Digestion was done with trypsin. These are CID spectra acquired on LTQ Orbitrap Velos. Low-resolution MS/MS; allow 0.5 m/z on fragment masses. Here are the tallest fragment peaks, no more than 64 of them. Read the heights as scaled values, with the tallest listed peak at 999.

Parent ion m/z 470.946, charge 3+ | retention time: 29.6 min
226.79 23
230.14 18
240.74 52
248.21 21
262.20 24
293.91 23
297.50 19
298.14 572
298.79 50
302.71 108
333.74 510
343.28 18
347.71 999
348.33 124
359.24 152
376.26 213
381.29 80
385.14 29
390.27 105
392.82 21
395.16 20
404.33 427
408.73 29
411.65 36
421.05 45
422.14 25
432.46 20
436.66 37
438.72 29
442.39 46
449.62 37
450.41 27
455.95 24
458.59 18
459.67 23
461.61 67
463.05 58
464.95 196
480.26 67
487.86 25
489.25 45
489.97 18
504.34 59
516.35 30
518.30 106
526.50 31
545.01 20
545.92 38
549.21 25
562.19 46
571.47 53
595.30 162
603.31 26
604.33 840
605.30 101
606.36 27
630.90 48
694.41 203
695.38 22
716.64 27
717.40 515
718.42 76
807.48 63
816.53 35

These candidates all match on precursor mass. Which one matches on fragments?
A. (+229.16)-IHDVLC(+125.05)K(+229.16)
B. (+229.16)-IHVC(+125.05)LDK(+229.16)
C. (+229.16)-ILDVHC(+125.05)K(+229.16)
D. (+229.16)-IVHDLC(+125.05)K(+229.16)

A, (+229.16)-IHDVLC(+125.05)K(+229.16).

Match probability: 99%
Annotation:
mz,ion
298.14,b3++
302.71,y2++
343.28,b1
347.71,b4++
359.24,y1-NH3 or y3++
376.26,y1
404.33,b5++
408.73,y4++
464.95,precursor-H2O+++
480.26,b2
518.30,b6++
595.30,b3
604.33,y2
605.30,y2 13C
694.41,b4
695.38,b4 13C
717.40,y3
718.42,y3 13C
807.48,b5
816.53,y4